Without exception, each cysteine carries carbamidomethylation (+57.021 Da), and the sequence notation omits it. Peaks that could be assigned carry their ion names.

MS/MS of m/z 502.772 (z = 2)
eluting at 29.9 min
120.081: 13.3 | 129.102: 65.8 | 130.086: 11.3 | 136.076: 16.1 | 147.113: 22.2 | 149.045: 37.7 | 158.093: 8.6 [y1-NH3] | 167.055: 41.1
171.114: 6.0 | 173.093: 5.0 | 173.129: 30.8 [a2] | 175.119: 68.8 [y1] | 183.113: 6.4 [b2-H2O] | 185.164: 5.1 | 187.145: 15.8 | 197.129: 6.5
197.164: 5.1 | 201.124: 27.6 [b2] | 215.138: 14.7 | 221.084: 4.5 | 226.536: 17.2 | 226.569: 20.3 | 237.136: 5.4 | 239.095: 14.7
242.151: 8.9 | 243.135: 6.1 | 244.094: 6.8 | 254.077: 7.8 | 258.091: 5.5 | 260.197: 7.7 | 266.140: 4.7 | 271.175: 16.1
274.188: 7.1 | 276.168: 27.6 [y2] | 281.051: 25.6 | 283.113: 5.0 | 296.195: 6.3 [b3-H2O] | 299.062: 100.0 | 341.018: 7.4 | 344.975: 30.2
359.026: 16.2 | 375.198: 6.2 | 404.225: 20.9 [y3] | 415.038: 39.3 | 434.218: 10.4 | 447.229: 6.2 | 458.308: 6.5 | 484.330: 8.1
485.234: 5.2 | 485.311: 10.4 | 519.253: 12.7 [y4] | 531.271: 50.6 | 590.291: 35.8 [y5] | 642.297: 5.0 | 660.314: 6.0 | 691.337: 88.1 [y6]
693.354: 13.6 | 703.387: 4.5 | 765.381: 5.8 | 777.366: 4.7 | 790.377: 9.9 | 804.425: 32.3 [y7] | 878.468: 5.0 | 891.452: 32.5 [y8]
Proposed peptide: LSITADQTR
Confidence in the match: confident, 99%
Runners-up: none
Mods: none
Chemical formula: C41H73N13O16
Theoretical neutral mass: 1003.5298 Da
Bonds covered: 8 of 8
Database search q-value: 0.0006
Protein's organism: Fervidobacterium changbaicum
Measured neutral mass: 1003.529 Da
Residues the ladder does not order: none

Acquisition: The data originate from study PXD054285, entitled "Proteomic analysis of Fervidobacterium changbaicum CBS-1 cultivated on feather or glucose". The sample was prepared from Fervidobacterium changbaicum. Comparative shotgun proteomics of the thermophilic bacterium Fervidobacterium changbaicum CBS-1 grown anaerobically on chicken feather or glucose as sole carbon source. Cellular proteome and exoproteome were analysed to find enzymes involved in feather keratin degradation. The sample: strain: CBS-1; genome: CP026721. Enzymatic digestion was performed using trypsin. Mass spectrometer: Orbitrap Exploris 480.